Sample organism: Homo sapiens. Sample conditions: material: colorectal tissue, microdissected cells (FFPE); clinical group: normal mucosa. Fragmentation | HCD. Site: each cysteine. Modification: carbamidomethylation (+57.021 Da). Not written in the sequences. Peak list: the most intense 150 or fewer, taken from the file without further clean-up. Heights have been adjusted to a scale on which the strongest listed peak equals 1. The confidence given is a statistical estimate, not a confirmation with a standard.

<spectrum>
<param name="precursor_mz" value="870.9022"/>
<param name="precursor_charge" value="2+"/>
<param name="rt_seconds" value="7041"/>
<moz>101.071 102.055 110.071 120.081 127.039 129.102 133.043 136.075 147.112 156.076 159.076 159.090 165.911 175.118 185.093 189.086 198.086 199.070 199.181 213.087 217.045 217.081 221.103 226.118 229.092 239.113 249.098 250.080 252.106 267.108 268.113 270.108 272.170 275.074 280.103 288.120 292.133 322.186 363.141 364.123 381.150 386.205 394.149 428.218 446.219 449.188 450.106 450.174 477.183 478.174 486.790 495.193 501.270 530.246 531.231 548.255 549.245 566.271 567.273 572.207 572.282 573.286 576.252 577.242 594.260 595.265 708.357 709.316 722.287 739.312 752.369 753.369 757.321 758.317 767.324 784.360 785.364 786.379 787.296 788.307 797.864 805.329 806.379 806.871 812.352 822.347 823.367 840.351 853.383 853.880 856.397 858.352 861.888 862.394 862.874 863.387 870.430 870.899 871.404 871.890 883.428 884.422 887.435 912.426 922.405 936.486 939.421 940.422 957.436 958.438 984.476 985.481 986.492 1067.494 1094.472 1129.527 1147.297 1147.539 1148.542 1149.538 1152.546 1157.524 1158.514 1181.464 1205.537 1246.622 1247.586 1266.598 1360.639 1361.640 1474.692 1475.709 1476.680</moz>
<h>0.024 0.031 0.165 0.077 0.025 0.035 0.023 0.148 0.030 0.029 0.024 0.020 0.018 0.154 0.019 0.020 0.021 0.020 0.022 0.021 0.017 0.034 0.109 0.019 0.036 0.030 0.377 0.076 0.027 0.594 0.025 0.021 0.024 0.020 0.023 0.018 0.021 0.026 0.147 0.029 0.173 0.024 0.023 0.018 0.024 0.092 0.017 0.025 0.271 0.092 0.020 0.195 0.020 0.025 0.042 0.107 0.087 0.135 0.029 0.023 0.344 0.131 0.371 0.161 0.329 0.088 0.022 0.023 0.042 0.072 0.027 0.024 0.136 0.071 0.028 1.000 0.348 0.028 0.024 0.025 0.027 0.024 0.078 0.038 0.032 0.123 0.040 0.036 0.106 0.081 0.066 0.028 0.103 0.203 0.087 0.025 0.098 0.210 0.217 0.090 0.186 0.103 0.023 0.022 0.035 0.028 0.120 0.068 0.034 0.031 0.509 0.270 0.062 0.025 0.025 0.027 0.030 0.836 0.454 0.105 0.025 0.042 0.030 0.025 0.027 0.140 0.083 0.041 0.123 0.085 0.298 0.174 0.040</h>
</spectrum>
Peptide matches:
#1 EHNNVYTVPDSYFR, 0.99
Calculated monoisotopic mass: 1739.7903 Da; Intensity explained: 73%; Taxon: Homo sapiens; Order taken from the database: P9-D10, S11-Y12
Annotation: y(6) at 784.360, y(9) at 1147.539, b(2) at 267.108, y(8) at 984.476, y(9) iso1 at 1148.542, b(2)-H2O at 249.098, b(5)-H2O at 576.252, y(6) iso1 at 785.364, y(4) at 572.282, b(5) at 594.260, y(12) at 1474.692, b(4)-H2O at 477.183, y(8) iso1 at 985.481, parent^2 iso1 at 871.404, parent^2 at 870.899, parent-NH3^2 at 862.394, b(4) at 495.193, y(7) at 883.428, b(3) at 381.150, Imm-H at 110.071, y(1) at 175.118, Imm-Y at 136.075, b(3)-H2O at 363.141, b(6) at 757.321, a(5) at 566.271, y(4) iso1 at 573.286, y(11) at 1360.639, b(8)-H2O at 939.421, y(9) iso2 at 1149.538, parent-H2O^2 at 861.888, b(5) iso1 at 595.265, y(11) iso1 at 1361.640, y(13)^2 at 806.379, Imm-F at 120.081, b(6)-H2O at 739.312, b(8)-H2O iso1 at 940.422, y(8) iso2 at 986.492, internal NN at 229.092, b(8) at 957.436, b(8) iso1 at 958.438, a(1) at 102.055, a(2) at 239.113, b(3)-NH3 at 364.123, a(5) iso1 at 567.273, y(13)-NH3^2 at 797.864, y(9)-H2O at 1129.527, internal HN at 252.106, y(2) at 322.186, b(2) iso1 at 268.113, internal PD at 213.087, internal PD-CO at 185.093